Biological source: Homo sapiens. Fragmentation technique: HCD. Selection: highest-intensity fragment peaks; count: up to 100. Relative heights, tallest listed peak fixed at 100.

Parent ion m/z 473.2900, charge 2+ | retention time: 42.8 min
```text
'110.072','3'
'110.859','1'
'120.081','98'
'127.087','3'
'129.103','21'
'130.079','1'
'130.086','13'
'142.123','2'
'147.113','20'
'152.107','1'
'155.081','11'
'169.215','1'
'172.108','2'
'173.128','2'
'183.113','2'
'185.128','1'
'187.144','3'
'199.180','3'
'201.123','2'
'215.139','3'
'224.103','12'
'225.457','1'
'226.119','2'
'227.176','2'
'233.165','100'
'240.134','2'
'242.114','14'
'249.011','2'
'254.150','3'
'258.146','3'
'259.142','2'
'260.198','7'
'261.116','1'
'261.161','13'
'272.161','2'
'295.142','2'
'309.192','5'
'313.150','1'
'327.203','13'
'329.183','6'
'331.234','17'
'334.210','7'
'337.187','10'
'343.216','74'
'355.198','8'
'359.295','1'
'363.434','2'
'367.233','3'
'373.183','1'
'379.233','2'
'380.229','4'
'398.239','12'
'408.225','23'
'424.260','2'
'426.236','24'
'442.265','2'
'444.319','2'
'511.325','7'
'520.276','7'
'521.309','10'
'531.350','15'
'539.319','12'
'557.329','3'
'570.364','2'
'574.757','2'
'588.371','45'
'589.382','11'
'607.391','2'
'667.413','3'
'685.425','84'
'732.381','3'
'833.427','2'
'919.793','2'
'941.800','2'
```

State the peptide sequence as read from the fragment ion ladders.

Precursor neutral mass is 944.565 Da (m/z 473.2900, charge state 2+).

From a start of water plus a proton (19.018), the y ions read from the C-terminal end:
y1 147.113: +128.095 = K
y2 260.198: +113.085 = L/I
y3 331.234: +71.036 = A
y4 444.319: +113.085 = L/I
y5 531.350: +87.031 = S
y6 588.371: +57.021 = G
y7 685.425: +97.054 = P
Difference between MH+ and the last y ion: 260.15 = possibly F + L/I

These singly charged ions give only part of the sequence: [gap 260.15]PGSLALK. L = Leu or Ile.

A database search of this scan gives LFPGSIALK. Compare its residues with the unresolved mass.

260.15: LF, 260.152 by calculation
Calculated mass 944.570 Da; observed 944.565 Da.

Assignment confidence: good
Fragment ions:
- 147.113: y(1)+
- 260.198: y(2)+
- 331.234: y(3)+
- 444.319: y(4)+
- 531.350: y(5)+
- 588.371: y(6)+
- 685.425: y(7)+
- 343.216: y(7)++
- 261.161: b(2)+
- 129.103: y(1)-H2O+
- 130.086: y(1)-NH3+
- 570.364: y(6)-H2O+
- 667.413: y(7)-H2O+
- 334.210: y(7)-H2O++
- 233.165: a(2)+
- 127.087: int(PG-CO)
- 155.081: int(PG)
- 173.128: int(SI-CO)
- 183.113: int(SI-H2O)
- 185.128: int(IA)
- 201.123: int(SI)
- 224.103: int(PGS-H2O)
- 240.134: int(GSI-H2O)
- 242.114: int(PGS)
- 254.150: int(SIA-H2O)
- 258.146: int(GSI)
- 272.161: int(SIA)
- 329.183: int(GSIA)
- 355.198: int(PGSI)
- 426.236: int(PGSIA)
- 539.319: int(PGSIAL)
- 120.081: immonium F